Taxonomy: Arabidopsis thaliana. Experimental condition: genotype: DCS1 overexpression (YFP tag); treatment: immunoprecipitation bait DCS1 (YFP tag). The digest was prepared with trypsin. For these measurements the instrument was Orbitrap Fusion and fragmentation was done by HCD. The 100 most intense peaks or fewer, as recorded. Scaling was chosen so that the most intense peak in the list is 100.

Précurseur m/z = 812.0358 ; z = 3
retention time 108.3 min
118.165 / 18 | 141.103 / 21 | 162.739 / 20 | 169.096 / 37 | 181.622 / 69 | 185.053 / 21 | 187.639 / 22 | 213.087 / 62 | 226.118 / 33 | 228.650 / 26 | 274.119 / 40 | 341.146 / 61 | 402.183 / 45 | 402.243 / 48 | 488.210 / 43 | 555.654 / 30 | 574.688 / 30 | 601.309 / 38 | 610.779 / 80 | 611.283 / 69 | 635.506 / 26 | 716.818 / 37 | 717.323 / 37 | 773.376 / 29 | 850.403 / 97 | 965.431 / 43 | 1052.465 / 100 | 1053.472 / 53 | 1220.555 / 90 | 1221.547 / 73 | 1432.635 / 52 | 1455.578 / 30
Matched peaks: 141.103 is internal PA-CO | 169.096 is internal PA | 213.087 is internal PD | 226.118 is internal QP | 274.119 is b2 | 341.146 is internal PQD | 402.183 is b3 | 402.243 is y3 | 488.210 is internal PQDF | 610.779 is y11(2+) | 611.283 is y11(2+)+i | 716.818 is y13(2+) | 717.323 is y13(2+)+i | 850.403 is y7 | 965.431 is y8 | 1052.465 is y9 | 1053.472 is y9+i | 1220.555 is y11 | 1432.635 is y13
Top hit: SWQPQDFLPDPASDGFEDQVR - 90%
Mods: none
Elemental formula: C108H152N28O37
Error: -0.7 ppm
Matched intensity: 71%
Cleavages seen: 8 of 20
Measured neutral mass: 2433.086 Da